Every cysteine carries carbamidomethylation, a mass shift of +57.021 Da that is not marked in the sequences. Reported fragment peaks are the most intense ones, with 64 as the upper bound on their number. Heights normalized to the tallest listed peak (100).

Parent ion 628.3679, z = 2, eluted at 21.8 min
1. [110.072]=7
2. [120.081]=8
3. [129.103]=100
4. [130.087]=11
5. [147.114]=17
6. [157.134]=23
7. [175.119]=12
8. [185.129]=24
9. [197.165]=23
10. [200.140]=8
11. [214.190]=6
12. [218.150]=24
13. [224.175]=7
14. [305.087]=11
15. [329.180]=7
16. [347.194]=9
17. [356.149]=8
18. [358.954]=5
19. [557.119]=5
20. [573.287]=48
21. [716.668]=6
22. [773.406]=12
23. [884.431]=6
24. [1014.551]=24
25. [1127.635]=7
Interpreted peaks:
129.103 → y_1-H2O
130.087 → y_1-NH3
147.114 → y_1
200.140 → y_2-H2O
214.190 → a_2
218.150 → y_2
224.175 → b_2-H2O
329.180 → y_3-H2O
347.194 → y_3
356.149 → internal PEE
573.287 → y_5
773.406 → y_7
884.431 → y_8-NH3
1014.551 → y_9
1127.635 → y_10
Sequences that fit:
- KLLQSLPEEAK	99%
Molecular formula: C56H98N14O18; Monoisotopic mass: 1254.7184 Da; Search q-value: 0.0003; Measured neutral mass: 1254.721 Da

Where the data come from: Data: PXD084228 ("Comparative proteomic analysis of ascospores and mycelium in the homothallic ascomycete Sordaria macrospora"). The biological material was derived from Sordaria macrospora. Recorded for this sample: genotype: wild type; medium: SWG medium. The protein sample was treated with trypsin for digestion. Fragmentation by HCD; spectra measured on Q Exactive HF.